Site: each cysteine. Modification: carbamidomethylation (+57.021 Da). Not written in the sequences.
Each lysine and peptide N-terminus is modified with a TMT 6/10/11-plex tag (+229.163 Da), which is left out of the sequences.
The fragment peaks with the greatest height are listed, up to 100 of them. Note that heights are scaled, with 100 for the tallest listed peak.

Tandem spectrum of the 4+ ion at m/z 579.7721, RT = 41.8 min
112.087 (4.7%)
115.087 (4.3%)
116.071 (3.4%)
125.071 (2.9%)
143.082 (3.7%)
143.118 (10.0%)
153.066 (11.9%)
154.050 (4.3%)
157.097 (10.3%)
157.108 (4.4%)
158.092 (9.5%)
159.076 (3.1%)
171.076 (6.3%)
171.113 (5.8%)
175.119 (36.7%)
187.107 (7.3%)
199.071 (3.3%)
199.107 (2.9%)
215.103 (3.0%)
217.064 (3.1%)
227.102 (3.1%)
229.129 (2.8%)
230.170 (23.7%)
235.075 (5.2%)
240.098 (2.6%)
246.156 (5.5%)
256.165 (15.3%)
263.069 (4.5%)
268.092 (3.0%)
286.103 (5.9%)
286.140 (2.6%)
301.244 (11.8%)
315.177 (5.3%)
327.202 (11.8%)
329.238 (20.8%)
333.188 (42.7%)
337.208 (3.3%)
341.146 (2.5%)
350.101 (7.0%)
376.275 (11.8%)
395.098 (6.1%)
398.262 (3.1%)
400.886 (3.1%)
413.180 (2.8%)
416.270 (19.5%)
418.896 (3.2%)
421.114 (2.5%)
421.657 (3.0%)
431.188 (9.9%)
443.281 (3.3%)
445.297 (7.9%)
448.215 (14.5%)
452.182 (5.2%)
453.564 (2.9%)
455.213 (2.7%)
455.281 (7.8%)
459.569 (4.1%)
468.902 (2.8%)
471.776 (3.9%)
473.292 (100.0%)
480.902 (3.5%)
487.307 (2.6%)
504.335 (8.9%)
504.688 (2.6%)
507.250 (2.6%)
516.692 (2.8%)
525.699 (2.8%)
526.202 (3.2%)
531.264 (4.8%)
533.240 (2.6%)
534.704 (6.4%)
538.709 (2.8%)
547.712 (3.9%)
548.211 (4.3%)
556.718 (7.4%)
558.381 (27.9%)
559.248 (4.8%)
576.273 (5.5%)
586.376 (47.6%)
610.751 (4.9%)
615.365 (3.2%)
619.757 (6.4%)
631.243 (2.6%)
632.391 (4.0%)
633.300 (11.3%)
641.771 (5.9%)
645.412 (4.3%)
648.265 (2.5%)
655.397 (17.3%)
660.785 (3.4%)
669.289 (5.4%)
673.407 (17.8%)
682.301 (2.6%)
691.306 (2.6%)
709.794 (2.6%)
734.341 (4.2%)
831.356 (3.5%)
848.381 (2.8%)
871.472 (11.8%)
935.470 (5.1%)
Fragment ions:
175.119,y1
246.156,y2
333.188,y3
448.215,y4
576.273,y5
633.300,y6
734.341,y7
848.381,y8
556.718,y10(2+)
641.771,y12(2+)
691.306,y13(2+)
329.238,b1
416.270,b2
473.292,b3
586.376,b4
673.407,b5
935.470,b7
157.108,y1-H2O
158.092,y1-NH3
229.129,y2-NH3
315.177,y3-H2O
431.188,y4-NH3
559.248,y5-NH3
831.356,y8-NH3
547.712,y10-H2O(2+)
682.301,y13-H2O(2+)
398.262,b2-H2O
455.281,b3-H2O
655.397,b5-H2O
871.472,b7-CH4SO
301.244,a1
445.297,a3
558.381,a4
645.412,a5
143.118,internal GI-CO
159.076,internal TG
171.113,internal GI
187.107,internal DV-CO
215.103,internal DV
217.064,internal SM(+15.99)-H2O
235.075,internal SM(+15.99)
263.069,internal M(+15.99)D
286.140,internal DVA
350.101,internal SM(+15.99)D
112.087,imm R-NH3
230.170,cleaved tag
548.211,y10-H2O(2+) iso1
Peptide: VSGISM(+15.99)DVAVPENTGQDSAR + a calcium ion in place of two protons (+37.947 Da) (site open), good

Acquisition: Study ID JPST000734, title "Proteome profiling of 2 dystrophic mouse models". This one is from Mus musculus. Sample conditions: strain: C57BL/6 background; material: tibialis anterior muscle; health: mixed: healthy and Duchenne muscular dystrophy models; time: 16 weeks of age; multiplexed genotypes: wild type, mdx, mdx52 (3 mice each); fraction: IEF fraction 14. Protein cleavage by trypsin. How were the spectra acquired? On Q Exactive, using HCD.